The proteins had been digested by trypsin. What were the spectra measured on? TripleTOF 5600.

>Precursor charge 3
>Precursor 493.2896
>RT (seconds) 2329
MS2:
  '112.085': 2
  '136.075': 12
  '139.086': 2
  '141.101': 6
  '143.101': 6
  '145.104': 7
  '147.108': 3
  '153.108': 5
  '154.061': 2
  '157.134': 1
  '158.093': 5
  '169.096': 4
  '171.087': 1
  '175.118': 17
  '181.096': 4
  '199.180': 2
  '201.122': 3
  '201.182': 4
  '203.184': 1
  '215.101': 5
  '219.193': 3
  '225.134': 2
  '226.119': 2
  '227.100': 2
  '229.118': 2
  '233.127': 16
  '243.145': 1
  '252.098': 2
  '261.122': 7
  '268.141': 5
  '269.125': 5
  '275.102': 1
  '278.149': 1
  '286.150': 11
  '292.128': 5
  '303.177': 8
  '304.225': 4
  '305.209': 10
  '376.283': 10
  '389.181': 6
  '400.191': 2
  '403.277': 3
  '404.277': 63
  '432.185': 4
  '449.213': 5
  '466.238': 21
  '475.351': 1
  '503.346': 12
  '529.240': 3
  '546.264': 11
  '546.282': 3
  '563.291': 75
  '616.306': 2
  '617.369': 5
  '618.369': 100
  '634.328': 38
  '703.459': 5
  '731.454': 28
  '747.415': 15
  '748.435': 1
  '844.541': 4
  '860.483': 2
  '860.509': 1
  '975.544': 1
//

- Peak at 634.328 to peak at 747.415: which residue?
  Gap 113.087: leucine or isoleucine (L/I), residue mass 113.084.

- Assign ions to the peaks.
  112.085: imm. R-NH3 | 136.075: imm. Y | 141.101: int AP-CO | 158.093: y1-NH3 | 169.096: int AP | 175.118: y1 | 201.122: int DL-CO | 215.101: int VD | 229.118: int DL | 233.127: int PY-CO | 261.122: int PY | 286.150: y2-NH3 | 292.128: int YQ | 303.177: y2 | 305.209: intact tag | 376.283: a1 | 389.181: int PYQ | 404.277: b1 | 449.213: y3-NH3 | 466.238: y3 | 475.351: a2 | 503.346: b2 | 546.264: y4-NH3 | 563.291: y4 | 618.369: b3 | 634.328: y5 | 703.459: a4 | 731.454: b4 | 747.415: y6 | 844.541: b5

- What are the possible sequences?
  1. (+304.21)-VVDLLAPYQR, 99%

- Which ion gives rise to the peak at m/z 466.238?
  The peak at m/z 466.238 is the ion y3, which here means the last 3 residues (YQR), charge 1+.

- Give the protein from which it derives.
  ATP synthase subunit beta (Ahy_B09g099922, A0A444XW75), residues 228 to 237 (shared; other genes: 1).

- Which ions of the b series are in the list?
  b1, b2, b3, b4 and b5.

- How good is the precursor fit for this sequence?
  theoretical_mz=493.2942; error=-9.3 ppm.